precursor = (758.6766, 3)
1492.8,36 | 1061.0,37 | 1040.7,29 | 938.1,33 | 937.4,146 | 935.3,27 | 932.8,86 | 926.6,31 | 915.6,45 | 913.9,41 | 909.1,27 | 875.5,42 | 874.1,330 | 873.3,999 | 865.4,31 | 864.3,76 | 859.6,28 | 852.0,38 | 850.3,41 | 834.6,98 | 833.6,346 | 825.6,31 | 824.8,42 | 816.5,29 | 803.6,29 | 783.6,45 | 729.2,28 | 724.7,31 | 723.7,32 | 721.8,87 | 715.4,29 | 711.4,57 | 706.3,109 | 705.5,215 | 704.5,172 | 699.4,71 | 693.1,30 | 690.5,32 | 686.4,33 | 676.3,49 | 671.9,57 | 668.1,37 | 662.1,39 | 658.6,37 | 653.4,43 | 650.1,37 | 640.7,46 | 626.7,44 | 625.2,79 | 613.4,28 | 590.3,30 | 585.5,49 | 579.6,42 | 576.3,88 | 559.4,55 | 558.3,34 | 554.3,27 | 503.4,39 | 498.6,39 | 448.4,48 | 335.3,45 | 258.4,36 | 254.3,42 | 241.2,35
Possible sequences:
  [+27.9949]-DEEKPRPSGTGC[+57.0215]VEQQIC[+57.0215]R (80%)
Neutral mass: 2273.008 Da
Peak annotations: 335.3 y2, 448.4 y3, 559.4 y4-NH3, 576.3 y4, 671.9 b12^2, 704.5 y5, 705.5 y18-H2O^3 or y18-NH3^3, 721.8 b13^2, 783.6 b6, 816.5 y6-NH3, 824.8 y14^2, 833.6 y6, 834.6 y6 M+1, 873.3 y15^2, 915.6 y7-NH3, 932.8 y7, 937.4 y16^2

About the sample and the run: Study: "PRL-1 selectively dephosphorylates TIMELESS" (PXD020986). The sample was obtained from Drosophila melanogaster. Recorded for this sample: strain: S2; material: cells, immunoprecipitated gel band. Digestion: trypsin. Instrument used: LTQ Orbitrap Elite. Fragmentation used: CID. Low-resolution MS/MS; allow 0.5 m/z on fragment masses.